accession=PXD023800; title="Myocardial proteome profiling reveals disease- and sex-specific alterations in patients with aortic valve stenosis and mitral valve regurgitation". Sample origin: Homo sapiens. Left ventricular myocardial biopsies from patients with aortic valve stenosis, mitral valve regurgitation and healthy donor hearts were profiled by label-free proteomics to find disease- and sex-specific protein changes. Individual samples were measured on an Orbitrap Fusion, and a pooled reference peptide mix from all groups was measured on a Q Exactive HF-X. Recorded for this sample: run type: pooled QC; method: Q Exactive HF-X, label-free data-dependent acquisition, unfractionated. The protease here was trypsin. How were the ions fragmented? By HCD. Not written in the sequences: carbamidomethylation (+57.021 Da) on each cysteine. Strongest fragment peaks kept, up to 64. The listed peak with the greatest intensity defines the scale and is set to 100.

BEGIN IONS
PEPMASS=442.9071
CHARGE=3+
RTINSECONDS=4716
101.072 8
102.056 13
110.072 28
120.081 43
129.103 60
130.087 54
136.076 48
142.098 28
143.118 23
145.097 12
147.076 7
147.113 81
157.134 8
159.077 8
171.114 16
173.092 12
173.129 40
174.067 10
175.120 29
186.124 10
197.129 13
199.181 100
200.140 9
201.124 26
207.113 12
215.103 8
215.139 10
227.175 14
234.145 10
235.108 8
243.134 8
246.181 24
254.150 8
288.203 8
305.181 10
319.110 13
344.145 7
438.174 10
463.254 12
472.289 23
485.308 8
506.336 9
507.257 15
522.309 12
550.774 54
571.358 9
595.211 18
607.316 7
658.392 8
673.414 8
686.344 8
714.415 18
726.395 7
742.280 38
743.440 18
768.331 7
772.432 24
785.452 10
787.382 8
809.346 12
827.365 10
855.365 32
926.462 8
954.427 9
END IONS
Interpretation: LISSD(-18.01)GHEFIVK - 0.70 or LISS(-18.01)DGHEFIVK - 0.15 or LISSDGHE(-18.01)FIVK - 0.05
The doubt is over which residue is modified.
Source protein: Elongin-C (ELOC, Q15369) | Taxon: Homo sapiens | Observed mass: 1325.699 Da
Explained peaks, taking the likeliest candidate: [(199.18, "a2"), (147.11, "y1"), (129.10, "y1-H2O"), (130.09, "y1-NH3"), (550.77, "y10++"), (120.08, "imm. F"), (110.07, "imm. H"), (772.43, "y6"), (246.18, "y2"), (507.26, "y9++"), (227.18, "b2"), (102.06, "imm. E"), (506.34, "y4"), (607.32, "y11++")]